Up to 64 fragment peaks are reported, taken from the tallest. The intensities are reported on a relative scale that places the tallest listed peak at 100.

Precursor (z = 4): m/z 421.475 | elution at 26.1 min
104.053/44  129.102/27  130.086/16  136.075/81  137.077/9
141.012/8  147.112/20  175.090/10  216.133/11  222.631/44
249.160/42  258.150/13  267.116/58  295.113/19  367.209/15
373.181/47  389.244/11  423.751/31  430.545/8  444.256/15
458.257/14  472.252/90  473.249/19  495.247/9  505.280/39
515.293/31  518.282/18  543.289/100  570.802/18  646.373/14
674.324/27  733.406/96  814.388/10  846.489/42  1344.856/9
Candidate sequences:
- TRDVAMYISKELEK	99%
Mods: none | Elemental formula: C73H123N19O24S | Intensity explained: 85% | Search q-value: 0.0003 | Protein match: Glutamate decarboxylase (CPZ25_017700, A0A4P9CDW7) | Position in protein: 350-363 | Protein's organism: Eubacterium maltosivorans | Precursor neutral mass: 1681.871 Da
What each peak is: immonium M (104.053), y1-18 (129.102), y1-17 (130.086), immonium Y (136.075), immonium Y 13C (137.077), y1 (147.112), y5^3+ (216.133), y2-18 (258.150), internal MY-28 (267.116), internal MY (295.113), y6^2+ (367.209), b3 (373.181), y3 (389.244), y7^2+ (423.751), a4 (444.256), internal ISKE (458.257), b4 (472.252), y8^2+ (505.280), a5 (515.293), y4 (518.282), b5 (543.289), y9^2+ (570.802), y5 (646.373), b6 (674.324), y6 (733.406), y7 (846.489)

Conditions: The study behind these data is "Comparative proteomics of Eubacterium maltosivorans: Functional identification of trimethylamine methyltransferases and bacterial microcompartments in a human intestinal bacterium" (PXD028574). This one is from Eubacterium maltosivorans. Eubacterium maltosivorans, a human gut bacterium, was grown on different quaternary amines (carnitine, choline, betaine) and a further condition to identify proteins such as trimethylamine methyltransferases and bacterial microcompartment proteins involved in their degradation. Each condition was done in two biological replicates and analysed by shotgun proteomics. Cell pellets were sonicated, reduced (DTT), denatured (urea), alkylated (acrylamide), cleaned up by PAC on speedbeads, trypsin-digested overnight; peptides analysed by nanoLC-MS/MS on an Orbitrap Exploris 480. The sample: material: cells; medium: basal medium with 2.5 g/L peptone and 2.5 g/L yeast extract; treatment: carnitine; dose: 20 mM; time: late exponential phase. Proteins were proteolysed with trypsin. Acquired on Orbitrap Exploris 480 with HCD.